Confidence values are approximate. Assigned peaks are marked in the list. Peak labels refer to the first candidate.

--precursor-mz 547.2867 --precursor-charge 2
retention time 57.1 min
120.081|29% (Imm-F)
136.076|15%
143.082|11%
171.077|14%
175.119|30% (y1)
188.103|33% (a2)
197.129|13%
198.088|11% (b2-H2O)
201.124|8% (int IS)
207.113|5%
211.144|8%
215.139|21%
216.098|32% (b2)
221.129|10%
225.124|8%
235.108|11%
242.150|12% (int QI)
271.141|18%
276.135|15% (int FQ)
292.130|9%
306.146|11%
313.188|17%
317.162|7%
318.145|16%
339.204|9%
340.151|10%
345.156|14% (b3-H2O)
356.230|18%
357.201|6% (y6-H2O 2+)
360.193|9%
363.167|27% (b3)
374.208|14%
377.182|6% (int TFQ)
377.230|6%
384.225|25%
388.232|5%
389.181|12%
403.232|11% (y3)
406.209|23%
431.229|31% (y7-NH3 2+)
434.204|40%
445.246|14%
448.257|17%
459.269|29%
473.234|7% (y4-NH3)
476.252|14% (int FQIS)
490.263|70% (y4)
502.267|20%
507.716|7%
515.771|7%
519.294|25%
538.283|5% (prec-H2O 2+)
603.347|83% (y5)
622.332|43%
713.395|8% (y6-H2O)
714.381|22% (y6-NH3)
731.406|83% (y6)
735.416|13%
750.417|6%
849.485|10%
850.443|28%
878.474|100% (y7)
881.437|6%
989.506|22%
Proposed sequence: NTFQISLDR, 99%
Modifications: none | Precursor mass error: +2.3 ppm | Share of listed intensity explained: 52%

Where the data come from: Organism of origin: Moorella thermoacetica ATCC 39073. Proteomics of the Moorella thermoacetica-CdS photosynthetic biohybrid system, aiming to clarify electron transport, CO2 fixation and energy production. Experimental condition: strain: ATCC 39073. The protein sample was treated with trypsin for digestion. Instrument: Orbitrap Fusion Lumos; fragmentation: HCD.